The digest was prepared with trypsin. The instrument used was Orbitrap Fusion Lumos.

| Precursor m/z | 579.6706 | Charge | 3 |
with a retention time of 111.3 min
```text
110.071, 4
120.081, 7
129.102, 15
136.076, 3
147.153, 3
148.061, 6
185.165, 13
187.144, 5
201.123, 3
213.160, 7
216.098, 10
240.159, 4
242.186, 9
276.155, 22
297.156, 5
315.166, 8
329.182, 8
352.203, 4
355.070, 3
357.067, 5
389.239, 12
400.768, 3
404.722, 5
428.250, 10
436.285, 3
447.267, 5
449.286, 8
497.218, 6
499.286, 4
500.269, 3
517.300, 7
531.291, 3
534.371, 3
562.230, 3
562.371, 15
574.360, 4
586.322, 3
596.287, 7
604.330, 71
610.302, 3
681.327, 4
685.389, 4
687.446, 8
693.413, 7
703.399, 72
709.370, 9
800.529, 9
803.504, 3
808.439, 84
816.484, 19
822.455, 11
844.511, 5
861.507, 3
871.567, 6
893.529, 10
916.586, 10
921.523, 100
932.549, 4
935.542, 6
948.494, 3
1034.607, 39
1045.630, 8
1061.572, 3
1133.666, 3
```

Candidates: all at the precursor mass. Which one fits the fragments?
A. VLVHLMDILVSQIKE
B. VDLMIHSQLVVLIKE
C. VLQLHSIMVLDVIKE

Answer: A
How many b and y ions does each candidate match? 17 for A, 4 for B and 4 for C.

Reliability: 99%
Interpreted peaks:
110.071	imm. H
148.061	y1
185.165	a2
213.160	b2
216.098	internal SQ
242.186	internal IK
276.155	y2
297.156	internal VSQ-H2O
315.166	internal VSQ
329.182	internal SQI
352.203	y6++
389.239	y3
404.722	b7++
428.250	internal LVSQ
449.286	b4
497.218	internal HLMD
499.286	y4-H2O
500.269	y4-NH3
517.300	y4
562.371	b5
586.322	y5-H2O
604.330	y5
685.389	y6-H2O
693.413	b6
703.399	y6
808.439	b7
816.484	y7
893.529	a8
921.523	b8
1034.607	b9
1133.666	b10